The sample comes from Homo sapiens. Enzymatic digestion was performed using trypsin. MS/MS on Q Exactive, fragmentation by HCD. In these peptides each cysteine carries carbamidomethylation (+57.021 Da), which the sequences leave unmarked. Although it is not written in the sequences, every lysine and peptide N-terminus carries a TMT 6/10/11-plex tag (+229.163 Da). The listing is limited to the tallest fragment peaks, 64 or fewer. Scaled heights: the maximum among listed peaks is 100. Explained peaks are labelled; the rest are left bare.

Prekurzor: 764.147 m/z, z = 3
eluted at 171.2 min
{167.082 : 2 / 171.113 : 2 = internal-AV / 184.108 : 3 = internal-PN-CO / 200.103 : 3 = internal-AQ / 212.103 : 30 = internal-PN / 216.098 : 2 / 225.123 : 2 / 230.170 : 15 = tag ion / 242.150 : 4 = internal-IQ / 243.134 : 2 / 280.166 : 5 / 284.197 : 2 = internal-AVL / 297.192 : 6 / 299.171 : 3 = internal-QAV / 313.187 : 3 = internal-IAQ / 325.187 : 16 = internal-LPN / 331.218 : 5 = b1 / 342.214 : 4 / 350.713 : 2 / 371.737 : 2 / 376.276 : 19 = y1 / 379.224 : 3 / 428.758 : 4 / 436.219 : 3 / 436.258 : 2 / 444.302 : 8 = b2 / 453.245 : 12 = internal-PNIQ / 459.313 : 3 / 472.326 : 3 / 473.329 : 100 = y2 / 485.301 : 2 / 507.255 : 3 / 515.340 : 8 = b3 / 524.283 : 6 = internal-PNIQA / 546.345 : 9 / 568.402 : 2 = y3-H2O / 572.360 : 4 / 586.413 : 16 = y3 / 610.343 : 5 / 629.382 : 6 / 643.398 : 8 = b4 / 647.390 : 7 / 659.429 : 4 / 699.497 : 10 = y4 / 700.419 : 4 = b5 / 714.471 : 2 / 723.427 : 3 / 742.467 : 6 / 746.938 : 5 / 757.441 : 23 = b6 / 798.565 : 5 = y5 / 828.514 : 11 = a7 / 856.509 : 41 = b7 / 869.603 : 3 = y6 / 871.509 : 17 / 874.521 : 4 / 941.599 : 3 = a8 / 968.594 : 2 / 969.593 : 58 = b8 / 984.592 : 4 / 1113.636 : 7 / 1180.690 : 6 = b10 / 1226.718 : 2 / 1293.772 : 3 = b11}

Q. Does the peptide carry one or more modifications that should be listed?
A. Modifications to report: none.

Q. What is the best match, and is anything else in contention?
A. TIAQGGVLPNIQAVLLPK (prob. 0.99)

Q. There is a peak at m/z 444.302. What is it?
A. For m/z 444.302, the assignment is b2: the first 2 residues (TI), charge 1+.